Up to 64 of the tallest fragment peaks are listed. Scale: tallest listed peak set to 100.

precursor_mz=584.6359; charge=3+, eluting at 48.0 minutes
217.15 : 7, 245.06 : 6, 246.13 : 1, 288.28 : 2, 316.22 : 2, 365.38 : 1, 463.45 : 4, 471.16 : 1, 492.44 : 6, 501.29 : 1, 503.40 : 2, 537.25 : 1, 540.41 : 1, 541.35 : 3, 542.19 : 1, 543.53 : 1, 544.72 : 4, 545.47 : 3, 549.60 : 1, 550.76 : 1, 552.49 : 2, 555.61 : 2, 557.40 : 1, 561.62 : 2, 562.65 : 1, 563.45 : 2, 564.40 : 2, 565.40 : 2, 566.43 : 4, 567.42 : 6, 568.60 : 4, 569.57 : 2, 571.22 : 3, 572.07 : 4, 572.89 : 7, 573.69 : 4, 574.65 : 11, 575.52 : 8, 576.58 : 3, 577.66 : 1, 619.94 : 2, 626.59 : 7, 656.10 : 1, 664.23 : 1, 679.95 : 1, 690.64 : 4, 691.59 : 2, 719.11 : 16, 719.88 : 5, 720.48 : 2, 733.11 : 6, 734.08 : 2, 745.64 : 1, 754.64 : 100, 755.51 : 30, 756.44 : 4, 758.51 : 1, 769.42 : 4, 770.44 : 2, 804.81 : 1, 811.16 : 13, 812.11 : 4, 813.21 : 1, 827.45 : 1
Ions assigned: 769.42 [y7], 463.45 [y8^2+ +R], 544.72 [y9^2+ +Y], 626.59 [y10^2+ +Y], 690.64 [y11^2+ +Q], 719.11 [y12^2+ +G], 754.64 [y13^2+ +A], 811.16 [y14^2+ +L], 245.06 [b2 +ML], 316.22 [b3 +A], 492.44 [b8^2+], 733.11 [b13^2+], 567.42 [y5-18], 217.15 [a2], 770.44 [y7 M+1]
Ranked matches:
#1 MLAGQYYRPSAPELR | almost certain
Chemical formula: C78H122N22O22S
Error: +1.9 ppm
Explained intensity: 56%
Cleavages seen: 9 of 14
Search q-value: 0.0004
Measured neutral mass: 1750.886 Da

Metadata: Organisms in this study: Streptococcus agalactiae FSL S3-026 and Streptococcus dysgalactiae subsp. equisimilis SK1249. The protease here was trypsin. Fragment masses are of low resolution, good to about 0.5 m/z.